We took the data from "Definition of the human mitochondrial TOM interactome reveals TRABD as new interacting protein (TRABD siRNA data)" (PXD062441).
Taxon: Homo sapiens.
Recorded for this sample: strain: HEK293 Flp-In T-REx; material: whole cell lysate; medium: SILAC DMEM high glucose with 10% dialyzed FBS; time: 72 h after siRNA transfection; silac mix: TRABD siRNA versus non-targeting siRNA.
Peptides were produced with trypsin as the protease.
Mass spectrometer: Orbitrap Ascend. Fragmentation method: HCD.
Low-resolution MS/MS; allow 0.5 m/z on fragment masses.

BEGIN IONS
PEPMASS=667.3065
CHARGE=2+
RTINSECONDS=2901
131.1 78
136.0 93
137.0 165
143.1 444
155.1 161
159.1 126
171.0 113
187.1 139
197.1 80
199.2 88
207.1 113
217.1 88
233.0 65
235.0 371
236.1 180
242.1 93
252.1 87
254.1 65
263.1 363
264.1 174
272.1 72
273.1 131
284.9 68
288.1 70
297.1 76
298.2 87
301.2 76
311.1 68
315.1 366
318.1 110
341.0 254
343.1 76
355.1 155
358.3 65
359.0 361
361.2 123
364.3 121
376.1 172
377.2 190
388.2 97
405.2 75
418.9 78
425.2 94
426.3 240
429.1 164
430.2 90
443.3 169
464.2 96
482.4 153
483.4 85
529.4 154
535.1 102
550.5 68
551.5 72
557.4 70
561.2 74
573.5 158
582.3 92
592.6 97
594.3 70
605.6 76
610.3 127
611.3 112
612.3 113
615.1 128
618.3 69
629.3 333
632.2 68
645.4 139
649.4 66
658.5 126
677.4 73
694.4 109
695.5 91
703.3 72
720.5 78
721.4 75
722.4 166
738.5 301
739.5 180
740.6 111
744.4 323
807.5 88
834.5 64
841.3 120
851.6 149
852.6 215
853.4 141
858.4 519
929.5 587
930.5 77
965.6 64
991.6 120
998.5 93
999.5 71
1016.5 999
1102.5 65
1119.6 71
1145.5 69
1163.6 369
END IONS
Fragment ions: 155.1 [y1 +K(+8)]; 315.1 [y2 +C(cam)]; 443.3 [y3 +Q]; 629.3 [y4 +W]; 744.4 [y5 +D]; 858.4 [y6 +N]; 929.5 [y7 +A]; 1016.5 [y8 +S]; 1163.6 [y9 +F]; 582.3 [y9++]; 171.0 [b2 +GL]; 318.1 [b3 +F]; 405.2 [b4 +S]; 297.1 [y2-H2O]; 298.2 [y2-NH3]; 425.2 [y3-H2O]; 426.3 [y3-NH3]; 612.3 [y4-NH3]; 841.3 [y6-NH3]; 998.5 [y8-H2O]; 1145.5 [y9-H2O]; 301.2 [b3-NH3]; 143.1 [a2]; 377.2 [a4]; 677.4 [a7]; 658.5 [p-H2O++]; 159.1 [Imm-W]; 930.5 [y7 isotope]
Leading candidate: GLFSANDWQC(cam)K(+8)
Chance of being right: 99%
Modifications: carbamidomethylation on C10 and a heavy SILAC label on K11; Chemical formula: C52[13C]6H84N14[15N]2O18S; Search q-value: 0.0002; From protein: Zinc finger Ran-binding domain-containing protein 2 (ZRANB2, O95218); Position in protein: 62-72; Organism: Homo sapiens; Neutral mass: 1332.598 Da; Residues the ladder does not order: G1-L2